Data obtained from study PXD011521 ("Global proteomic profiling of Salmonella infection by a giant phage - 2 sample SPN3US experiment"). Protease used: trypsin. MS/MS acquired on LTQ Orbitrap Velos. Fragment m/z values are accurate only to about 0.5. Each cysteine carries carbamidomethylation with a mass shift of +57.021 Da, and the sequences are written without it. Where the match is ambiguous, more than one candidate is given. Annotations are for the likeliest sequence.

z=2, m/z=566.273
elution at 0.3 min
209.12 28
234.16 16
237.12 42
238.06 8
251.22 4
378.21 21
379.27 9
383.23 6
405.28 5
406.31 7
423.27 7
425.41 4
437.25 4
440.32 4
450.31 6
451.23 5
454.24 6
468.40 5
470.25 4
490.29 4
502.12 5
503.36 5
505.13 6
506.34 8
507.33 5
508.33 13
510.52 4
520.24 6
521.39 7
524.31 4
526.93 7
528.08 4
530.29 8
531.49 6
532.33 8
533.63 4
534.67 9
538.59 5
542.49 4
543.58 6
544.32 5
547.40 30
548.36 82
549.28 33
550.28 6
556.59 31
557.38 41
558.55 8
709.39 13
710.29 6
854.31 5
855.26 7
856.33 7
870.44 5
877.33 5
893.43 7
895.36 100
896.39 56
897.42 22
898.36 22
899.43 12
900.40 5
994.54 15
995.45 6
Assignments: 234.16 is y_2 +SK, 406.31 is y_4 +GD, 709.39 is y_7 +TTT, 895.36 is y_8 +W, 994.54 is y_9 +V, 237.12 is b_2 +HV, 423.27 is b_3 +W, 524.31 is b_4 +T, 898.36 is b_8, 490.29 is y_5-NH3, 877.33 is y_8-H2O, 405.28 is b_3-H2O, 506.34 is b_4-H2O, 209.12 is a_2, 870.44 is a_8, 557.38 is precursor-H2O++, 710.29 is y_7 iso1, 896.39 is y_8 iso1, 899.43 is b_8 iso1, 995.45 is y_9 iso1
Rank 1: HVWTTTGDSK
Conf.: 0.99
Could also be: nothing close
Modifications: none
Matched intensity: 47%
Cleavages seen: 6 of 9
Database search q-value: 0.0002
Precursor neutral mass: 1130.531 Da
Residues whose order the peaks leave open: G7-D8, S9-K10